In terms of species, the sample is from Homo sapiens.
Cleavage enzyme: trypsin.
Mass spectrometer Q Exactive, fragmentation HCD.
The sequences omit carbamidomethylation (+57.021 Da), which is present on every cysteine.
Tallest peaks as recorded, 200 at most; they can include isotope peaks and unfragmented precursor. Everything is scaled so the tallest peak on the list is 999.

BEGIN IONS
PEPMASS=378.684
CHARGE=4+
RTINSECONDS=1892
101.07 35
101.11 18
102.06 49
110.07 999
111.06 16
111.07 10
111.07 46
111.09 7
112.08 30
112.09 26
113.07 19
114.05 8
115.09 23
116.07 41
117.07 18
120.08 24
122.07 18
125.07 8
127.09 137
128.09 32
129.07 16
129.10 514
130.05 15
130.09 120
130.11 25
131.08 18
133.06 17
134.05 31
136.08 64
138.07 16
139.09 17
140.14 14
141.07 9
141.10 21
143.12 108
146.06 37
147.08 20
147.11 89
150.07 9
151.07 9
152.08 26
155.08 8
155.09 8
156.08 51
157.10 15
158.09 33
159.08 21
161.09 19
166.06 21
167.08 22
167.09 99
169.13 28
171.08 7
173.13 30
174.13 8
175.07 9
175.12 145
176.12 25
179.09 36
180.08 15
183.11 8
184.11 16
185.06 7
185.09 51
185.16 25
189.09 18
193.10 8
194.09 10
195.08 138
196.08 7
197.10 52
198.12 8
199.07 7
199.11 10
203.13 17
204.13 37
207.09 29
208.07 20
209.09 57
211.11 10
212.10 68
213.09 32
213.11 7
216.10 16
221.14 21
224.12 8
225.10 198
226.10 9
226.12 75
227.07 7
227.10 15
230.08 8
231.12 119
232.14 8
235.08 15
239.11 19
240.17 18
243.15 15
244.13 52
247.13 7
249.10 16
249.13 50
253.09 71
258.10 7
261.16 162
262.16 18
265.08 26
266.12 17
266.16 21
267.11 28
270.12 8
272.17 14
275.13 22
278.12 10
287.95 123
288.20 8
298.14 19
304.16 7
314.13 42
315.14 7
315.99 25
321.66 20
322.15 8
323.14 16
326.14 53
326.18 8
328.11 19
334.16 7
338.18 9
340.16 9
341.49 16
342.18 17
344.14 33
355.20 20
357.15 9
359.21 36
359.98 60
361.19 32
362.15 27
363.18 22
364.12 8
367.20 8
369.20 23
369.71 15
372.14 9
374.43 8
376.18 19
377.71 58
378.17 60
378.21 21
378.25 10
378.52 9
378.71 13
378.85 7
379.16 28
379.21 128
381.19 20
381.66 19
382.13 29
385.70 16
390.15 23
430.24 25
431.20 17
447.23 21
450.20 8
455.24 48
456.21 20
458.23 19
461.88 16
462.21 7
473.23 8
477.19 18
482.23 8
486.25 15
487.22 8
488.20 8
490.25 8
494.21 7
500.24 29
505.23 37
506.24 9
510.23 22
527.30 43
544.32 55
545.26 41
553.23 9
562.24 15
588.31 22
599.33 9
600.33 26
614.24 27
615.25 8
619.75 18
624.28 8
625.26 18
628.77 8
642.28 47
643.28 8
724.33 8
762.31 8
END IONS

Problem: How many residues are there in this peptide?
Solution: Number of residues: 12.

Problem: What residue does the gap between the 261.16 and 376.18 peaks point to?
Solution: The two peaks differ by 115.02; this matches aspartate (D), residue mass 115.03.

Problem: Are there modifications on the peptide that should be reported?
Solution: None to report.

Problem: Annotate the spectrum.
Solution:
147.11 → y1
261.16 → y2
131.08 → y2^2
376.18 → y3
505.23 → y4
642.28 → y5
385.70 → y6^2
341.49 → y8^3
461.88 → y11^3
266.16 → b2
490.25 → b4
129.10 → y1-H2O
130.09 → y1-NH3
243.15 → y2-H2O
244.13 → y2-NH3
487.22 → y4-H2O
488.20 → y4-NH3
625.26 → y5-NH3
249.13 → b2-NH3
125.07 → b2-NH3^2
473.23 → b4-NH3
724.33 → b6-H2O
101.11 → a1
374.43 → p-NH3^4
381.19 → int HDK
390.15 → int HHD
477.19 → int SHHD
510.23 → int DKHE
102.06 → imm(E)
110.07 → imm(H)
111.07 → imm(H) isotope
130.11 → y1-H2O isotope
262.16 → y2 isotope
462.21 → y11^3 isotope
643.28 → y5 isotope

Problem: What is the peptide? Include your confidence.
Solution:
1) KHSHHDKHEDNK	99%

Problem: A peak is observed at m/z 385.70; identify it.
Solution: Assignment for m/z 385.70: y6^2, i.e. the last 6 residues (KHEDNK), charge 2+.

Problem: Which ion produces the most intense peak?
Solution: m/z 110.07 is assigned as imm(H), that is, the immonium ion of histidine.

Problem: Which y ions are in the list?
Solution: y1, y2, y3, y4, y5, y6, y8 and y11.

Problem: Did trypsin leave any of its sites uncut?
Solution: Yes: after K1 and K7 (2 in all).